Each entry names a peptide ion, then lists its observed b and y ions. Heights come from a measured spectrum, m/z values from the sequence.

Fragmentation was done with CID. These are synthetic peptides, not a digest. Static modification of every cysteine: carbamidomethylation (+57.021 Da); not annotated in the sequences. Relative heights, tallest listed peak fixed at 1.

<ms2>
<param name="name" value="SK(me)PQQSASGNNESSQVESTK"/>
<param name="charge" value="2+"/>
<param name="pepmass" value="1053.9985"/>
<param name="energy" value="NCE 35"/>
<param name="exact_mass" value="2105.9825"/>
<mz_values>335.193 464.235 554.759 563.304 583.320 670.352 683.808 691.362 708.821 741.389 772.850 778.394 822.385 826.872 828.421 865.426 885.442 886.906 890.901 930.422 939.427 994.469 999.485 1010.483 1108.512 1113.528 1222.555 1242.571 1279.576 1329.603 1366.608 1416.635 1437.645 1524.677 1544.694 1643.762 1652.736 1772.805 1859.837 1877.847</mz_values>
<intensity_values>0.090 0.110 0.010 0.080 0.060 0.090 0.020 0.080 0.020 0.140 0.040 0.170 0.050 0.030 0.100 0.260 0.070 0.040 0.010 0.050 1.000 0.070 0.110 0.020 0.120 0.050 0.050 0.270 0.190 0.080 0.290 0.070 0.160 0.190 0.210 0.230 0.050 0.250 0.080 0.330</intensity_values>
<label>"y3" "y4" "y10^2+" "y5" "b5" "b6" "y13^2+" "y6" "b14^2+" "b7" "b15^2+" "y7" "b16^2+" "y16^2+" "b8" "y8" "b9" "b17^2+" "y17^2+" "b18^2+" "y18^2+" "y9" "b10" "y19^2+" "y10" "b11" "y11" "b12" "y12" "b13" "y13" "b14" "y14" "y15" "b15" "b16" "y16" "b17" "b18" "y18"</label>
</ms2>